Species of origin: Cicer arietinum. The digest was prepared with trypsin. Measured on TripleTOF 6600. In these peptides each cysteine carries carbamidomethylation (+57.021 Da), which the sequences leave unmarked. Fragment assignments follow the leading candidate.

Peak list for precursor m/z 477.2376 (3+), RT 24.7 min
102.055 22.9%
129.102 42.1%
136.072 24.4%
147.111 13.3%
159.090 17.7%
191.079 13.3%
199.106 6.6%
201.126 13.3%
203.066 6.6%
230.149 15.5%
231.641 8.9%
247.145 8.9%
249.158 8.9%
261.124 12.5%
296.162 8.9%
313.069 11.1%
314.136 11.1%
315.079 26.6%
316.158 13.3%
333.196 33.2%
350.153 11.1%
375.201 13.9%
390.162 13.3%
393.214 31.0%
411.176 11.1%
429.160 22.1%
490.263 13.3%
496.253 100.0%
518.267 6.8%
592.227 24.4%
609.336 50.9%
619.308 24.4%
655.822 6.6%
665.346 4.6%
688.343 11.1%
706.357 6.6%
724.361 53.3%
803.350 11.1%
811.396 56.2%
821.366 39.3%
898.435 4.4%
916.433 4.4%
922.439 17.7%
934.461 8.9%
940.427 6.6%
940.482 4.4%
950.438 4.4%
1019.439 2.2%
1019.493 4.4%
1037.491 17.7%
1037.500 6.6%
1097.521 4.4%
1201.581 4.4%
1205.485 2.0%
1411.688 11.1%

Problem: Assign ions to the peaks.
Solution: 147.111 is y1 +K, 333.196 is y2 +W, 496.253 is y3 +Y, 609.336 is y4 +I, 724.361 is y5 +D, 811.396 is y6 +S, 940.427 is y7 +E, 1037.491 is y8 +P, 230.149 is b2 +TK, 393.214 is b3 +Y, 490.263 is b4 +P, 619.308 is b5 +E, 821.366 is b7 +SD, 934.461 is b8 +I, 1097.521 is b9 +Y, 129.102 is y1-H2O, 706.357 is y5-H2O, 922.439 is y7-H2O, 1019.493 is y8-H2O, 655.822 is y10-H2O++, 375.201 is b3-H2O, 688.343 is b6-H2O, 803.350 is b7-H2O, 916.433 is b8-H2O, 203.066 is int. SD, 261.124 is int. YP, 314.136 is int. PES, 390.162 is int. YPE, 429.160 is int. PESD, 102.055 is imm(E), 159.090 is imm(W)

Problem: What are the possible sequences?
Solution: TKYPESDIYWK
Estimated confidence: very high, 99%